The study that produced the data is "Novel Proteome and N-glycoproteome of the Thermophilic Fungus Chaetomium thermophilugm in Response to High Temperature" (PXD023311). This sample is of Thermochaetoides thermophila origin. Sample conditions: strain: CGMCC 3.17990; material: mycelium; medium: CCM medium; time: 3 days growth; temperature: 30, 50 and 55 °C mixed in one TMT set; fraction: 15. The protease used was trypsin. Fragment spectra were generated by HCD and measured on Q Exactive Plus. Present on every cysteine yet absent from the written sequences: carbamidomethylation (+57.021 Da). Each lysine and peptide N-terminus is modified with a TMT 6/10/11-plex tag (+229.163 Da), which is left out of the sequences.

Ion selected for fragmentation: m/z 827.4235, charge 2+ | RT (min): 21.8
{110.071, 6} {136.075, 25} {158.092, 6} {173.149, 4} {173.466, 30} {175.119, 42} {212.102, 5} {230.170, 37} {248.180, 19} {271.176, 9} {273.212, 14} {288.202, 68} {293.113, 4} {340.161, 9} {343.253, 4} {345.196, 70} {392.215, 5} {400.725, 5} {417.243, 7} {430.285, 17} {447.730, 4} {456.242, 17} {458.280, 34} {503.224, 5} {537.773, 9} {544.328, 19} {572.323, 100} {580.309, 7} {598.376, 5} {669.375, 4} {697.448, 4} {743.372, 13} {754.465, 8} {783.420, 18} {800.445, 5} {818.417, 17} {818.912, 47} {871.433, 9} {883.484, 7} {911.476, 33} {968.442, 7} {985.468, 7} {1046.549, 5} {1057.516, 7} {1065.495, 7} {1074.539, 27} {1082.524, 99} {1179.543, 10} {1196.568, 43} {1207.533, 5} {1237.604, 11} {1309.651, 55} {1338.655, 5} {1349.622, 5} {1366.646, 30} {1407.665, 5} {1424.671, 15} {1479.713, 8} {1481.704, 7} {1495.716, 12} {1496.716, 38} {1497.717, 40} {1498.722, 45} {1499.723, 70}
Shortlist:
1. DLNPNQYYEIR (0.99)
PTMs: only the fixed ones | Molecular formula: C71[13C]4H113N18[15N]O23 | Bond coverage: 10 of 10 | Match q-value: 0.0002 | Source protein: Probable lysine--tRNA ligase, cytoplasmic (CTHT_0044380, G0S934) | Position in protein: 83-93
Annotation: 136.075 [imm Y]; 158.092 [y1-NH3]; 175.119 [y1]; 212.102 [internal NP]; 230.170 [intact tag]; 271.176 [y2-NH3]; 288.202 [y2]; 293.113 [internal YE]; 340.161 [internal PNQ]; 345.196 [b1]; 417.243 [y3]; 430.285 [a2]; 458.280 [b2]; 503.224 [internal PNQY]; 544.328 [a3]; 572.323 [b3]; 580.309 [y4]; 669.375 [b4]; 743.372 [y5]; 783.420 [b5]; 818.417 [precursor-H2O^2]; 818.912 [precursor-NH3^2]; 871.433 [y6]; 883.484 [a6]; 911.476 [b6]; 968.442 [y7-NH3]; 985.468 [y7]; 1046.549 [a7]; 1057.516 [b7-NH3]; 1065.495 [y8-NH3]; 1074.539 [b7]; 1082.524 [y8]; 1179.543 [y9-NH3]; 1196.568 [y9]; 1237.604 [b8]; 1309.651 [y10]; 1338.655 [a9]; 1349.622 [b9-NH3]; 1366.646 [b9]